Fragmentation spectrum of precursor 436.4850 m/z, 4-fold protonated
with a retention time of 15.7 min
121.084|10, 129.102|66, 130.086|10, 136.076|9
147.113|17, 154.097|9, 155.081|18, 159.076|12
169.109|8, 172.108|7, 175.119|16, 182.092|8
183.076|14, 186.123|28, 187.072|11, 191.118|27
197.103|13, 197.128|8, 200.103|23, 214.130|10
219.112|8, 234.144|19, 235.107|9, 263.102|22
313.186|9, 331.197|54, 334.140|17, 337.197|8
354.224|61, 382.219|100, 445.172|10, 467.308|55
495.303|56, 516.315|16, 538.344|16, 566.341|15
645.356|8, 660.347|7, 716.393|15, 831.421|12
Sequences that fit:
  RGPAIAQAFDAEGKPSK | 99%
PTMs: none
Molecular formula: C76H123N23O24
Theoretical neutral mass: 1741.9111 Da
Precursor mass error: -0.1 ppm
Explained intensity: 87%
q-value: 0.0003
Ion assignments:
121.084|10 unknown, 129.102|66 y1-H2O, 130.086|10 y1-NH3, 136.076|9 unknown
147.113|17 y1, 154.097|9 unknown, 155.081|18 GP internal, 159.076|12 DA-CO internal
169.109|8 unknown, 172.108|7 AQ-CO internal, 175.119|16 unknown, 182.092|8 unknown
183.076|14 unknown, 186.123|28 GK internal, 187.072|11 DA internal, 191.118|27 AF-CO internal
197.103|13 b2-NH3, 197.128|8 unknown, 200.103|23 AQ internal, 214.130|10 b2
219.112|8 AF internal, 234.144|19 y2, 235.107|9 FD-CO internal, 263.102|22 FD internal
313.186|9 y3-H2O, 331.197|54 y3, 334.140|17 AFD internal, 337.197|8 unknown
354.224|61 a4, 382.219|100 b4, 445.172|10 unknown, 467.308|55 a5
495.303|56 b5, 516.315|16 y5, 538.344|16 a6, 566.341|15 b6
645.356|8 y6, 660.347|7 unknown, 716.393|15 y7, 831.421|12 y8

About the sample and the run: Proteins were subjected to digestion with trypsin. Fragmentation mode: HCD.